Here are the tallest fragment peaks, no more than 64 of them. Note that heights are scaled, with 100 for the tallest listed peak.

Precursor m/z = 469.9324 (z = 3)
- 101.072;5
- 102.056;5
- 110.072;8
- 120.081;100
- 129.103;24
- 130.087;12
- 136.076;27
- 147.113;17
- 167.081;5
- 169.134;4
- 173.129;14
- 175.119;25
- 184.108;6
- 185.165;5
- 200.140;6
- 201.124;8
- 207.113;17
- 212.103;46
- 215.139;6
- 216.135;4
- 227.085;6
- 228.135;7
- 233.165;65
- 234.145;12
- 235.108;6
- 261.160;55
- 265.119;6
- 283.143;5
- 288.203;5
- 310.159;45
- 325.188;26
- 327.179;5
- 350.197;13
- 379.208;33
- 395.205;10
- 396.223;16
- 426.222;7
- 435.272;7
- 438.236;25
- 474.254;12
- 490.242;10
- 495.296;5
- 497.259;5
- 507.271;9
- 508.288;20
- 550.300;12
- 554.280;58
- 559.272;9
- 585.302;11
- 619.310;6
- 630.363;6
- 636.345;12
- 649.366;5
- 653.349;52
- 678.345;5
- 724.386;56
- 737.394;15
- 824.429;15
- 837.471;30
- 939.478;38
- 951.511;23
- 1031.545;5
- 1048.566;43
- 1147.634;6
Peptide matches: {"LFVPNLAVGAHNR": "99%"}
Calculated monoisotopic mass: 1406.7783 Da
Mass error: -2.1 ppm
Cleavages seen: 10 of 12
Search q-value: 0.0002
Source protein: Transcription initiation protein, putative (30M24.65, Q586U1)
Observed mass: 1406.775 Da
Order taken from the database: L1-F2, H11-N12
Marked peaks: 175.119 -> y1+; 426.222 -> y3+; 497.259 -> y4+; 554.280 -> y5+; 653.349 -> y6+; 327.179 -> y6++; 724.386 -> y7+; 837.471 -> y8+; 951.511 -> y9+; 1048.566 -> y10+; 1147.634 -> y11+; 261.160 -> b2+; 1031.545 -> y10-NH3+; 233.165 -> a2+; 184.108 -> int(PN-CO); 200.140 -> int(NL-CO); 212.103 -> int(PN); 228.135 -> int(NL); 325.188 -> int(PNL); 396.223 -> int(PNLA); 495.296 -> int(PNLAV); 110.072 -> imm(H); 120.081 -> imm(F)

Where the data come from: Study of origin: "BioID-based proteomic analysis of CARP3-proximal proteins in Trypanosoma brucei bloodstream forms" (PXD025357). Organism of origin: Trypanosoma brucei. The study asks which proteins lie close to the flagellar tip protein CARP3, which is needed for social motility and tsetse fly salivary gland colonization in Trypanosoma brucei. The sample: material: cells; time: bloodstream form. The protease here was trypsin. What were the spectra measured on? Q Exactive. Charge deconvolution was applied to those fragments whose charge was readable.